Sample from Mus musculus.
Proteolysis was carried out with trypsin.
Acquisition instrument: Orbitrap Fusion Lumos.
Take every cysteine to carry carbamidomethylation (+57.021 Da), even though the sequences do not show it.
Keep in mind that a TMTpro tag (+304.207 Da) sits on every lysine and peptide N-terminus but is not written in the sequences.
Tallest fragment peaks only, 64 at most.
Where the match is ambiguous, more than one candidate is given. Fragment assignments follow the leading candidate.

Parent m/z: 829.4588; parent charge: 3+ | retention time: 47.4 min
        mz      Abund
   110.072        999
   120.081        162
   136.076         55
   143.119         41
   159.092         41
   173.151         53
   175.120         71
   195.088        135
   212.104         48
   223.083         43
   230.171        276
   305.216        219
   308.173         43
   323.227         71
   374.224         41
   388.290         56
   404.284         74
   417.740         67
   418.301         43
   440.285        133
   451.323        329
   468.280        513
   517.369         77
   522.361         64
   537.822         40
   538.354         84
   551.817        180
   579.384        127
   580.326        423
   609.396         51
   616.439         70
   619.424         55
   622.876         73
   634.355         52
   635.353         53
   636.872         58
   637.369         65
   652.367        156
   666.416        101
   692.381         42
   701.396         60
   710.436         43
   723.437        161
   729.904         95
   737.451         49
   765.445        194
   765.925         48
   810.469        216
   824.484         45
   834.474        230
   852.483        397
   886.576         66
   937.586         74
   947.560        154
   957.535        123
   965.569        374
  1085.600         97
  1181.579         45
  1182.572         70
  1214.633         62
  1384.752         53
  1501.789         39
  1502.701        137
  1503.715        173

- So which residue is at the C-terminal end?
  Lysine, written K.

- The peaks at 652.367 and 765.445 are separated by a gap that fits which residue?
  The gap comes to 113.078. The residue that fits is leucine or isoleucine (L/I), residue mass 113.084.

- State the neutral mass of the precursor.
  In daltons, 2485.355, from (m/z − 1.00728) × 3.

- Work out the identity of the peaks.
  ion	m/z
y1	451.323
y2	522.361
y3	579.384
y4	666.416
y5	723.437
y6	810.469
y7	957.535
y9	1085.600
y10	1214.633
y12	1384.752
b1	468.280
b3	652.367
b4	765.445
b5	852.483
b6	965.569
b7^2	551.817
b8^2	580.326
b9^2	636.872
b10^2	701.396
b11^2	729.904
b3-H2O	634.355
b5-H2O	834.474
b6-H2O	947.560
b10-H2O^2	692.381
a1	440.285
a4	737.451
a5	824.484
int(HG)	195.088
int(LHG)	308.173
int(PSLSLH)	635.353
Imm-H	110.072
Imm-F	120.081
Imm-Y	136.076
whole tag	305.216
b9^2+i	637.369

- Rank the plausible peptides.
  YPSLSLHGIEGAFSGSGAK
Assignment confidence: 99%

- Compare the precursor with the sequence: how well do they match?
  Calculated m/z: 829.4560; error: +3.4 ppm.

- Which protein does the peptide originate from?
  Cytosolic non-specific dipeptidase (Cndp2, Q9D1A2), residues 311 to 329.